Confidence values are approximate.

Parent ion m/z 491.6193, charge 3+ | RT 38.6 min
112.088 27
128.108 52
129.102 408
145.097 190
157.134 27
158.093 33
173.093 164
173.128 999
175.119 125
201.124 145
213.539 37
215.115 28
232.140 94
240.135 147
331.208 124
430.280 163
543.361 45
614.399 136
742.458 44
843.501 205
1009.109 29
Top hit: SLTAEKTQALVVGR (confident, 99%)
Mass error: +0.2 ppm
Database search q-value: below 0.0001
Fragment ions: 175.119 y1, 232.140 y2, 331.208 y3, 430.280 y4, 543.361 y5, 614.399 y6, 742.458 y7, 843.501 y8, 201.124 b2, 158.093 y1-NH3, 215.115 y2-NH3, 173.128 a2, 145.097 internal-TA-CO, 173.093 internal-TA, 112.088 immonium R-NH3

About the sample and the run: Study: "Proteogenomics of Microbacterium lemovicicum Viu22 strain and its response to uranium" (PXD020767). The origin of the sample is Microbacterium sp. LEw-1055. Recorded for this sample: strain: Viu22. The proteins underwent trypsin digestion. Which instrument? Q Exactive HF.